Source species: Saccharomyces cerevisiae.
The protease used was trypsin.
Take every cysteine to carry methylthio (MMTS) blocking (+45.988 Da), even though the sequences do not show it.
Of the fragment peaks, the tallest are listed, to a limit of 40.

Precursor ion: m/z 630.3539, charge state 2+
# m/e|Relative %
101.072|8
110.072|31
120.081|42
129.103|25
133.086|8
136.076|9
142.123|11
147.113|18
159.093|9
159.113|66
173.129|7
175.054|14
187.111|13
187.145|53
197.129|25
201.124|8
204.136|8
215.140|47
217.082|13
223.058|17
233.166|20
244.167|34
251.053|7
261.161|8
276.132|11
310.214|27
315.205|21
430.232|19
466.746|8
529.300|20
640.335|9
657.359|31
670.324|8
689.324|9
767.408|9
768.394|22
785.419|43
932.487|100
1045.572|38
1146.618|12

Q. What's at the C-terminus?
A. The residue is lysine (K).

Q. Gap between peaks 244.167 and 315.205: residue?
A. For a gap of 71.038, the match is alanine (A), with residue mass 71.037.

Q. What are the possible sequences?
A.
#1 LTIFQQVDAPK (prob. 0.99)

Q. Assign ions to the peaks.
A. {"932.487": "y8", "187.145": "a2", "215.140": "b2", "785.419": "y7", "120.081": "F immonium", "1045.572": "y9", "244.167": "y2", "657.359": "y6", "310.214": "b3-H2O", "197.129": "b2-H2O", "129.103": "y1-H2O", "768.394": "y7-NH3", "315.205": "y3", "529.300": "y5", "233.166": "int. IF-CO", "430.232": "y4", "147.113": "y1", "1146.618": "y10", "640.335": "y6-NH3", "767.408": "y7-H2O", "466.746": "y8++", "261.161": "int. IF", "101.072": "Q immonium"}